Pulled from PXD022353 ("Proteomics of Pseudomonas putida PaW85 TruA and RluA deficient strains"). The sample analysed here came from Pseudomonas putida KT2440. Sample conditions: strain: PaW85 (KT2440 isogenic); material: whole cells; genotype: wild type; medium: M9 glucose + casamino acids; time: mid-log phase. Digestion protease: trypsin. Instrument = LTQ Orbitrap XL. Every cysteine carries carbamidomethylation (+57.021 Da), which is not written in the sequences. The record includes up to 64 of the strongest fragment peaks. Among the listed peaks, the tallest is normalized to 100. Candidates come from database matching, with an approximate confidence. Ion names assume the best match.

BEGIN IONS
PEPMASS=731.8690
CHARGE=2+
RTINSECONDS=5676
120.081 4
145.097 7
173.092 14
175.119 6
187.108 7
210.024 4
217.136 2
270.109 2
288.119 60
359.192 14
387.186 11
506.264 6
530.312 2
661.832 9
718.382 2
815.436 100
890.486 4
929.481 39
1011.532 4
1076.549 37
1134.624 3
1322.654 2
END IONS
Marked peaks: 120.081 is immonium F; 145.097 is a2; 173.092 is b2; 175.119 is y1; 270.109 is b3-H2O; 288.119 is b3; 359.192 is a4; 387.186 is b4; 718.382 is y7; 815.436 is y8; 929.481 is y9; 1076.549 is y10
Peptide: TADVFNPSTGQAVR (confident)
Theoretical neutral mass: 1461.7212 Da
Precursor error: +1.5 ppm
Explained intensity: 88%
Bonds covered: 7 of 13
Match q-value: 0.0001
Taxon: Pseudomonas putida
Residues the ladder does not order: T1-A2, S8-V13